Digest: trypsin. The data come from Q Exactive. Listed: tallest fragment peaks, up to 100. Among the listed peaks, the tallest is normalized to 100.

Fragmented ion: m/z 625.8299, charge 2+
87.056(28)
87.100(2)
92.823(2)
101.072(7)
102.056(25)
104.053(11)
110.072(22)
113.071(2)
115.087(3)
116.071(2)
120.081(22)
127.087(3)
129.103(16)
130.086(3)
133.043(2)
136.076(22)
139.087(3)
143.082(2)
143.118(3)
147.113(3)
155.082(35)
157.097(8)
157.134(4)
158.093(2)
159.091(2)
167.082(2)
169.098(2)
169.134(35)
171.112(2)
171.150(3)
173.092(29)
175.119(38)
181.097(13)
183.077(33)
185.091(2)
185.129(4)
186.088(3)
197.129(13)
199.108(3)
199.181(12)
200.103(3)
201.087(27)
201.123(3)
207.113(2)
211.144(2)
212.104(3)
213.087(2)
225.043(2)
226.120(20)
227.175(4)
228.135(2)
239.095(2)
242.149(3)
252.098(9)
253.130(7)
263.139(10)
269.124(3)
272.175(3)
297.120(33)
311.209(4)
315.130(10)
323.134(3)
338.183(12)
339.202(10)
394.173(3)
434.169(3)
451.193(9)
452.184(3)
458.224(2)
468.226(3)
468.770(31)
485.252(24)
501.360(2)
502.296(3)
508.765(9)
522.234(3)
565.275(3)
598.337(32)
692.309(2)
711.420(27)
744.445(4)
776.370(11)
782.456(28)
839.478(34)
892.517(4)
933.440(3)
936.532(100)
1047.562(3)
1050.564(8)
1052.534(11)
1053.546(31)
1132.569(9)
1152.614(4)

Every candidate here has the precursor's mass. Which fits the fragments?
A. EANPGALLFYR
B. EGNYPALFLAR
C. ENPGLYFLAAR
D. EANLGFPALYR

Answer: A
The matched b and y ions number 11 for A, 1 for B, 1 for C and 7 for D.

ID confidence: very strong, 99%
Fragment annotation:
87.056	imm(N)
102.056	a1
120.081	imm(F)
127.087	int(PG-28)
136.076	imm(Y)
155.082	int(PG)
157.134	int(AL-28)
158.093	y1-17
173.092	a2
175.119	y1
183.077	b2-18
185.129	int(AL)
186.088	int(AN)
199.181	int(LL-28)
201.087	b2
212.104	int(NP)
226.120	int(PGA)
227.175	int(LL)
242.149	int(GAL)
269.124	int(NPG)
297.120	b3-18
315.130	b3
338.183	y2
339.202	int(PGAL)
394.173	b4-18
451.193	b5-18
468.226	y3-17
468.770	y8^2+
485.252	y3
522.234	b6-18
598.337	y4
711.420	y5
782.456	y6
839.478	y7
936.532	y8